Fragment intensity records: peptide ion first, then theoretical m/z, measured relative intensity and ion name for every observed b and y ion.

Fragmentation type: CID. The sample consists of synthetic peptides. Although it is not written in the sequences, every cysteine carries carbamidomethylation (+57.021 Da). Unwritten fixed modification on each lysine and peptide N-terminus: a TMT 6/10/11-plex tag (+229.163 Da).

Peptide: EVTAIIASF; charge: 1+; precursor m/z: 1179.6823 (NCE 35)
359.213: 5 "b1"; 458.281: 10 "b2"; 559.329: 18 "b3"; 630.366: 57 "b4"; 743.450: 100 "b5"; 856.534: 92 "b6";
927.571: 86 "b7"; 1014.603: 47 "b8"

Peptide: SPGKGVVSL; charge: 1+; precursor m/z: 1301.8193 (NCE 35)
828.534: 19 "b4"; 831.550: 4 "y6"; 885.556: 16 "b5"; 888.572: 3 "y7"; 984.624: 39 "b6"; 985.624: 100 "y8";
1083.693: 41 "b7"; 1170.725: 18 "b8"

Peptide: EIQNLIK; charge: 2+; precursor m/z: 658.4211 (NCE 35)
358.747: 3 "y4^2+"; 359.213: 49 "b1"; 376.276: 100 "y1"; 472.297: 31 "b2"; 479.318: 4 "y6^2+"; 489.360: 49 "y2";
600.355: 26 "b3"; 602.444: 34 "y3"; 714.398: 25 "b4"; 716.487: 32 "y4"; 827.482: 67 "b5"; 844.545: 33 "y5";
940.567: 47 "b6"; 957.629: 37 "y6"

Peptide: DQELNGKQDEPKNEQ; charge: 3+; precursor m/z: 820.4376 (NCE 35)
345.197: 54 "b1"; 473.256: 10 "b2"; 602.298: 8 "b3"; 608.804: 1 "y8^2+"; 622.356: 7 "b7^2+"; 686.385: 11 "b8^2+";
715.382: 8 "b4"; 743.899: 100 "b9^2+"; 747.420: 5 "y4"; 787.433: 10 "y9^2+"; 808.420: 61 "b10^2+"; 829.425: 8 "b5";
844.473: 39 "y5"; 856.946: 2 "b11^2+"; 872.965: 6 "y11^2+"; 886.447: 2 "b6"; 929.507: 17 "y12^2+"; 973.515: 50 "y6";
994.028: 6 "y13^2+"; 1035.575: 3 "b12^2+"; 1058.058: 97 "y14^2+"; 1088.542: 7 "y7"; 1092.597: 8 "b13^2+"; 1157.118: 3 "b14^2+";
1216.601: 3 "y8"; 1486.790: 2 "b9"

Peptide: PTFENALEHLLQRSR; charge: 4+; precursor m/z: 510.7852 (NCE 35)
303.851: 7 "y7^3+"; 330.201: 3 "y5^2+"; 386.743: 7 "y6^2+"; 418.252: 2 "y3"; 428.271: 24 "b2"; 455.272: 44 "y7^2+";
489.267: 6 "y12^3+"; 519.794: 67 "y8^2+"; 538.290: 2 "y13^3+"; 546.311: 2 "y4"; 571.973: 1 "y14^3+"; 575.339: 25 "b3";
576.336: 100 "y9^2+"; 611.854: 21 "y10^2+"; 622.674: 2 "b14^3+"; 634.827: 2 "b9^2+"; 659.395: 2 "y5"; 668.876: 26 "y11^2+";
691.369: 1 "b10^2+"; 704.382: 18 "b4"; 733.397: 7 "y12^2+"; 818.425: 10 "b5"; 889.462: 9 "b6"; 889.991: 4 "b13^2+"

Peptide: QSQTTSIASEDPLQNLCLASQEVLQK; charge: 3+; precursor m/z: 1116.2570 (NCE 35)
358.229: 8 "b1"; 376.276: 55 "y1"; 445.261: 4 "b2"; 487.298: 16 "y6^2+"; 504.334: 41 "y2"; 530.814: 4 "y7^2+";
566.332: 2 "y8^2+"; 573.319: 10 "b3"; 617.418: 55 "y3"; 674.367: 4 "b4"; 702.890: 12 "y10^2+"; 716.487: 37 "y4";
759.432: 8 "y11^2+"; 775.415: 20 "b5"; 816.453: 16 "y12^2+"; 845.529: 45 "y5"; 862.447: 14 "b6"; 880.482: 18 "y13^2+";
937.024: 18 "y14^2+"; 973.588: 37 "y6"; 975.531: 80 "b7"; 985.551: 67 "y15^2+"; 1043.064: 55 "y16^2+"; 1046.568: 96 "b8";
1060.620: 94 "y7"; 1131.657: 51 "y8"; 1133.600: 16 "b9"; 1151.102: 35 "y18^2+"; 1186.620: 39 "y19^2+"; 1244.741: 24 "y9";
1262.643: 100 "b10"; 1286.678: 6 "y21^2+"; 1337.202: 6 "y22^2+"; 1377.670: 73 "b11"; 1387.726: 10 "y23^2+"; 1404.772: 55 "y10";
1451.755: 6 "y24^2+"; 1474.722: 8 "b12"; 1517.856: 14 "y11"; 1587.806: 22 "b13"; 1631.899: 18 "y12"; 1715.865: 20 "b14";
1759.957: 4 "y13"; 1829.908: 4 "b15"; 1942.992: 18 "b16"; 1970.094: 2 "y15"

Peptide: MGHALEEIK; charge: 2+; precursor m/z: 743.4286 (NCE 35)
361.211: 33 "b1"; 376.276: 94 "y1"; 418.232: 28 "b2"; 430.768: 6 "y5^2+"; 489.360: 89 "y2"; 499.252: 11 "b7^2+";
555.291: 61 "b3"; 618.402: 61 "y3"; 626.328: 100 "b4"; 747.445: 6 "y4"; 860.529: 78 "y5"; 868.455: 56 "b6";
931.566: 78 "y6"; 997.497: 89 "b7"; 1068.625: 33 "y7"; 1110.582: 50 "b8"; 1125.646: 56 "y8"

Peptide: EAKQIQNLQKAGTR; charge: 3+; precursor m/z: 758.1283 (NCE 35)
333.188: 5 "y3"; 359.213: 14 "b1"; 381.245: 3 "y5^2+"; 394.258: 9 "b3^2+"; 404.225: 9 "y4"; 430.250: 5 "b2";
445.274: 4 "y6^2+"; 458.287: 34 "b4^2+"; 501.816: 10 "y7^2+"; 514.829: 19 "b5^2+"; 558.838: 8 "y8^2+"; 578.858: 32 "b6^2+";
622.867: 10 "y9^2+"; 635.880: 31 "b7^2+"; 679.409: 14 "y10^2+"; 692.422: 21 "b8^2+"; 743.439: 28 "y11^2+"; 761.483: 4 "y5";
787.508: 8 "b3"; 889.542: 15 "y6"; 915.566: 10 "b4"; 922.068: 13 "y12^2+"; 935.080: 26 "b10^2+"; 957.586: 53 "y13^2+";
970.598: 21 "b11^2+"; 999.109: 7 "b12^2+"; 1002.626: 11 "y7"; 1028.651: 30 "b5"; 1049.633: 100 "b13^2+"; 1116.669: 18 "y8";
1156.709: 6 "b6"; 1244.727: 13 "y9"; 1270.752: 6 "b7"; 1357.811: 7 "y10"; 1383.836: 3 "b8"; 1485.870: 3 "y11";
1511.895: 2 "b9"